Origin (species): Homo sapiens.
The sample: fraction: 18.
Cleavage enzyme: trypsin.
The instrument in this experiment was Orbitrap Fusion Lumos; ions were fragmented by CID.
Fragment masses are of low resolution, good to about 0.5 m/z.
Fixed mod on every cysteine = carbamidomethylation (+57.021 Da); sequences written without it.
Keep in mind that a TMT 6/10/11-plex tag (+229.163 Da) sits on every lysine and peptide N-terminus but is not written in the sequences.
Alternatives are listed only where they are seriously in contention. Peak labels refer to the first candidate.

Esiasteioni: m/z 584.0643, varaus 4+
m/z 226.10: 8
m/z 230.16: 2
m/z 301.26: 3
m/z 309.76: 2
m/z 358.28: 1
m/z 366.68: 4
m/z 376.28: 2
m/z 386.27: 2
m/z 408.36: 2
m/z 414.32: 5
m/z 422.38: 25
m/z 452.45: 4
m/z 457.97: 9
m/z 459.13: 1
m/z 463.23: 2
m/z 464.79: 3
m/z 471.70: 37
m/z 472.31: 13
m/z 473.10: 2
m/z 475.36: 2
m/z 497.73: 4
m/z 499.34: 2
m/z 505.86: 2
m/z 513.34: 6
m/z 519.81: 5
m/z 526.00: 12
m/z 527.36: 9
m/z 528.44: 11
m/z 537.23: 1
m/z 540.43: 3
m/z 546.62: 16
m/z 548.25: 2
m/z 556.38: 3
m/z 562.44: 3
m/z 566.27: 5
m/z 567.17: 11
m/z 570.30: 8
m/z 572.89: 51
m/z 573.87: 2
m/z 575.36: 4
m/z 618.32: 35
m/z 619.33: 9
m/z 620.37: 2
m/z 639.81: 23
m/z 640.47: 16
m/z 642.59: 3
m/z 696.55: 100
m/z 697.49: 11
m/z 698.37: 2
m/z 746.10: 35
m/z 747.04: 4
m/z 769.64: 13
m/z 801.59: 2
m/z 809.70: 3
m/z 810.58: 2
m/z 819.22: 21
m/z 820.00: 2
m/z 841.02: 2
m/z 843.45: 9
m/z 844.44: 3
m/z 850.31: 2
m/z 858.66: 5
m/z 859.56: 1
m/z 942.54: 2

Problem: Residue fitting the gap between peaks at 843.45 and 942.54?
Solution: Observed 99.09, residue mass 99.07, matched to valine (V).

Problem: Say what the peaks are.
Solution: {"696.55": "y9++", "572.89": "y12+++", "471.70": "b6++", "618.32": "b3+", "746.10": "y10++", "422.38": "b5++", "639.81": "y8++", "526.00": "y6++", "528.44": "b7++", "843.45": "b5+", "844.44": "b5+ iso1", "942.54": "b6+", "376.28": "y1+"}

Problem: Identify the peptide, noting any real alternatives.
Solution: DICPQVLDLFHFQDK
Probability: 0.99

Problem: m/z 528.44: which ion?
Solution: m/z 528.44: b7++, the first 7 residues (DICPQVL), charge 2+.

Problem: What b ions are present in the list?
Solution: b3, b5, b6 and b7.

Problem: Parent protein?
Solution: Transport and Golgi organization protein 6 homolog (TANGO6, Q9C0B7), residues 373 to 387.

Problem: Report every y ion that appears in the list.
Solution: y1, y6, y8, y9, y10 and y12.